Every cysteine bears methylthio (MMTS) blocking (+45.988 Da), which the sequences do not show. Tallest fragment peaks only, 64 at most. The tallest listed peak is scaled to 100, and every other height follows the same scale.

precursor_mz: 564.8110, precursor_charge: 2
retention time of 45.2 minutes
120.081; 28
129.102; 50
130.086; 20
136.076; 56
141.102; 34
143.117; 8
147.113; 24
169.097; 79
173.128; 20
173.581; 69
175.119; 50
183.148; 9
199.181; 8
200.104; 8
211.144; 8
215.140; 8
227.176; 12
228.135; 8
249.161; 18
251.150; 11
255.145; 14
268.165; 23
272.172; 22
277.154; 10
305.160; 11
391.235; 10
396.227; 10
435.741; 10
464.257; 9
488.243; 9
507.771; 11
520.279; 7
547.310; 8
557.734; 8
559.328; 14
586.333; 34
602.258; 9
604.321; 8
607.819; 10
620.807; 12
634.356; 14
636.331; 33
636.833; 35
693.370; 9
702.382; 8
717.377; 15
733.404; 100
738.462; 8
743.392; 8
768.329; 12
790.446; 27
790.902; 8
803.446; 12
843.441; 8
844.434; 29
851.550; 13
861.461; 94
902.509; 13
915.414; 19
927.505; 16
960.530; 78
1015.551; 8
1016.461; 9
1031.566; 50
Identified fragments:
- 175.119: y1
- 272.172: y2
- 586.333: y5
- 733.404: y6
- 861.461: y7
- 960.530: y8
- 1031.566: y9
- 169.097: b2
- 268.165: b3
- 396.227: b4
- 255.145: y2-NH3
- 843.441: y7-H2O
- 844.434: y7-NH3
- 507.771: y9-NH3++
- 141.102: a2
- 183.148: LP-CO internal
- 211.144: LP internal
- 228.135: VQ internal
- 120.081: imm(F)
Matches: {"PAVQFSNLPR": "99%"}
Chemical formula: C51H81N15O14; Monoisotopic mass: 1127.6087 Da; Error: -1.1 ppm; Intensity explained: 49%; Protein: Protein DDI1 homolog 2 (Ddi2, A2ADY9); Location: 84-93; Neutral mass: 1127.607 Da; Residues the ladder does not order: S6-L8

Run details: Organism(s): Mus musculus. Sample details: material: lacrimal gland; strain: BALB/c; health: healthy control; time: 38 weeks of age; extract: urea lysate, S-Trap tryptic digest. Digestion protease: trypsin. Fragmentation by HCD; spectra measured on Orbitrap Fusion ETD.